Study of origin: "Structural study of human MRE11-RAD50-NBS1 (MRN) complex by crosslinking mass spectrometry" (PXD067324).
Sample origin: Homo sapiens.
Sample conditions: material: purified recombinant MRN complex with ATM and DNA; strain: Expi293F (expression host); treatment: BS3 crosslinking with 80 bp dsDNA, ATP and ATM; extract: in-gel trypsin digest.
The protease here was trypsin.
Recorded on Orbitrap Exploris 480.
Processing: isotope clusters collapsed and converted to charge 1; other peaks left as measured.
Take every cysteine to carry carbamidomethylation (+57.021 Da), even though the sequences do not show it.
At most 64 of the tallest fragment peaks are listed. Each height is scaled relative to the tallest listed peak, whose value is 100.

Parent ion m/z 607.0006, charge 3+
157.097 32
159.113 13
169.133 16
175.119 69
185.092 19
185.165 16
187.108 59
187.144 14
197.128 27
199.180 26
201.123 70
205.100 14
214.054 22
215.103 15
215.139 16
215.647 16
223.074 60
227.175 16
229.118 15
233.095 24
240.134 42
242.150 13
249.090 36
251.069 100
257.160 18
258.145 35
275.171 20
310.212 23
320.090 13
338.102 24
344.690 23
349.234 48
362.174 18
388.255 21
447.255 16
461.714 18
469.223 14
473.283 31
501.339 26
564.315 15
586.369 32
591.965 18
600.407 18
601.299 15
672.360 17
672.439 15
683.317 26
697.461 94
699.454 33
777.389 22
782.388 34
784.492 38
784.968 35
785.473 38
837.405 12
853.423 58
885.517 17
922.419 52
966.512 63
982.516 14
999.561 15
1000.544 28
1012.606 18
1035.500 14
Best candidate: SM[Dioxidation]SVEKIDISPVLLQK
Confidence in the match: 0.90
Monoisotopic mass: 1817.9809 Da
Cleavages seen: 10 of 15
Protein's organism: Homo sapiens
Neutral mass: 1817.980 Da
Peak assignments:
157.097 32 ?
159.113 13 ?
169.133 16 ?
175.119 69 ?
185.092 19 ?
185.165 16 ?
187.108 59 ?
187.144 14 ?
197.128 27 ?
199.180 26 ?
201.123 70 ?
205.100 14 ?
214.054 22 ?
215.103 15 ?
215.139 16 ?
215.647 16 ?
223.074 60 a2
227.175 16 ?
229.118 15 ?
233.095 24 ?
240.134 42 ?
242.150 13 ?
249.090 36 ?
251.069 100 b2
257.160 18 y2-18
258.145 35 y2-17
275.171 20 y2
310.212 23 int. PVL
320.090 13 b3-18
338.102 24 b3
344.690 23 ?
349.234 48 y6^2
362.174 18 ?
388.255 21 y3
447.255 16 ?
461.714 18 b8^2
469.223 14 ?
473.283 31 ?
501.339 26 y4
564.315 15 ?
586.369 32 ?
591.965 18 ?
600.407 18 y5
601.299 15 ?
672.360 17 ?
672.439 15 ?
683.317 26 ?
697.461 94 y6
699.454 33 ?
777.389 22 ?
782.388 34 ?
784.492 38 y7
784.968 35 y14^2
785.473 38 y14^2 iso1
837.405 12 ?
853.423 58 ?
885.517 17 ?
922.419 52 b8
966.512 63 ?
982.516 14 ?
999.561 15 ?
1000.544 28 ?
1012.606 18 y9
1035.500 14 b9